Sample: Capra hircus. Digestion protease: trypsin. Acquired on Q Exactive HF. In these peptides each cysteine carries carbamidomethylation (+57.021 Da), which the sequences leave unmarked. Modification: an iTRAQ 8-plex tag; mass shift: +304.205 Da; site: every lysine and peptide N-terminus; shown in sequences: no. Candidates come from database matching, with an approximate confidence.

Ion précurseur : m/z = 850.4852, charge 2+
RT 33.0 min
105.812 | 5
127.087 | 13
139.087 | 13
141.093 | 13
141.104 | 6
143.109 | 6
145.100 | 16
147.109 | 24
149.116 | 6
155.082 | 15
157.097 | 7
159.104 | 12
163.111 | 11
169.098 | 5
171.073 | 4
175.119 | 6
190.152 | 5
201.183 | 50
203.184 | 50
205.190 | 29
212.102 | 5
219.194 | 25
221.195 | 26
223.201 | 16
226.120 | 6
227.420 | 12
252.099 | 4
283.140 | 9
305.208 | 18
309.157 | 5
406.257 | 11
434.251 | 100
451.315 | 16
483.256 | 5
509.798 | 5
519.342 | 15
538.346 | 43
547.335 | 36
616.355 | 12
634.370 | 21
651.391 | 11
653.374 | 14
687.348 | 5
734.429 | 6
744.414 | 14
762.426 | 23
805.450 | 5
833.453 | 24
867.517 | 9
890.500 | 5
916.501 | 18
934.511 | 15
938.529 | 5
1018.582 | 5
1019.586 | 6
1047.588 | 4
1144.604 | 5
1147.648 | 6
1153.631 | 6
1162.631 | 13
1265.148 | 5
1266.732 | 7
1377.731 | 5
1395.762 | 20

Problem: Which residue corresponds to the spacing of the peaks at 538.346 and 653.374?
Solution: The observed gap, 115.028, agrees with the residue mass of aspartate (D), 115.027.

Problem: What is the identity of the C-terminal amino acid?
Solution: Lysine [K].

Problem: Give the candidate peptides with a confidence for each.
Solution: ELSQATIDSK - near certain, 99%

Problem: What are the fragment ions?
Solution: 406.257 -> a1; 434.251 -> b1; 451.315 -> y1; 519.342 -> a2; 538.346 -> y2; 547.335 -> b2; 616.355 -> b3-18; 634.370 -> b3; 653.374 -> y3; 734.429 -> a4; 744.414 -> b4-18; 762.426 -> b4; 833.453 -> b5; 867.517 -> y5; 916.501 -> b6-18; 934.511 -> b6; 938.529 -> y6; 1047.588 -> b7; 1144.604 -> b8-18; 1153.631 -> y8; 1162.631 -> b8; 1266.732 -> y9